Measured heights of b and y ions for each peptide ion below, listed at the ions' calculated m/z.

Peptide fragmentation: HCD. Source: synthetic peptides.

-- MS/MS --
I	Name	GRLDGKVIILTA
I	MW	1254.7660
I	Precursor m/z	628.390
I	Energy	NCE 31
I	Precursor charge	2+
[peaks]
191.103[45] (y2); 214.130[5] (b2); 304.187[14] (y3); 314.182[5] (b6²⁺); 327.214[4] (b3); 363.716[21] (b7²⁺);
417.271[2] (y4); 420.259[92] (b8²⁺); 442.241[28] (b4); 476.801[100] (b9²⁺); 499.262[4] (b5); 533.343[34] (b10²⁺);
583.866[22] (b11²⁺); 627.357[36] (b6); 726.426[45] (b7); 814.540[2] (y8); 839.510[94] (b8); 952.594[74] (b9);
1065.678[23] (b10)

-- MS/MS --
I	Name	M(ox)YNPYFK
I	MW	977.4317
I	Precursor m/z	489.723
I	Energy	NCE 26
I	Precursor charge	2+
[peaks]
147.113[34] (y1); 277.652[1] (y4²⁺); 294.181[50] (y2); 311.106[46] (b2); 334.674[2] (y5²⁺); 425.149[26] (b3);
457.245[14] (y3); 554.297[100] (y4); 668.340[69] (y5); 685.265[4] (b5); 831.404[28] (y6)

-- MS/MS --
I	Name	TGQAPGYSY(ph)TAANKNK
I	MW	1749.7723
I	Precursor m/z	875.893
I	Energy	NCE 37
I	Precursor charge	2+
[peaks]
147.113[4] (y1); 159.076[21] (b2); 261.156[25] (y2); 287.135[100] (b3); 358.172[28] (b4); 389.251[13] (y3);
455.225[1] (b5); 495.226[2] (y8²⁺); 503.294[20] (y4); 538.742[4] (y9²⁺); 574.331[18] (y5); 645.368[17] (y6);
648.785[10] (y11²⁺); 675.310[2] (b7); 697.311[54] (y12²⁺); 732.830[5] (y13²⁺); 746.416[18] (y7); 989.445[11] (y8);
1005.371[12] (b9); 1076.477[26] (y9); 1239.541[8] (y10); 1248.493[4] (b12); 1296.562[21] (y11); 1393.615[40] (y12);
1464.652[3] (y13)

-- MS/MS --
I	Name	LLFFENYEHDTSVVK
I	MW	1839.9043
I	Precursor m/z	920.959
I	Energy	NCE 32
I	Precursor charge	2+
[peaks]
147.113[34] (y1); 227.175[100] (b2); 246.181[38] (y2); 345.250[6] (y3); 374.244[35] (b3); 432.282[12] (y4);
521.312[4] (b4); 533.329[30] (y5); 596.286[10] (y10²⁺); 648.356[21] (y6); 660.807[13] (y11²⁺); 734.341[33] (y12²⁺);
764.398[3] (b6); 785.415[43] (y7); 807.875[50] (y13²⁺); 864.417[15] (y14²⁺); 914.458[36] (y8); 927.461[4] (b7);
1077.521[29] (y9); 1191.564[45] (y10); 1193.563[5] (b9); 1308.589[11] (b10); 1320.607[47] (y11); 1409.637[6] (b11);
1467.675[44] (y12); 1496.669[10] (b12); 1595.738[6] (b13); 1614.743[29] (y13); 1694.806[5] (b14)

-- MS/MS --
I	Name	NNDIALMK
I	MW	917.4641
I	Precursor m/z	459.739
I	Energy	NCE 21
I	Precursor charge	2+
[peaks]
147.113[35] (y1); 229.093[47] (b2); 278.153[41] (y2); 344.120[21] (b3); 391.237[24] (y3); 402.718[13] (y7²⁺);
457.204[5] (b4); 462.274[69] (y4); 528.241[5] (b5); 575.359[43] (y5); 641.325[4] (b6); 690.385[100] (y6);
772.366[2] (b7); 804.428[23] (y7)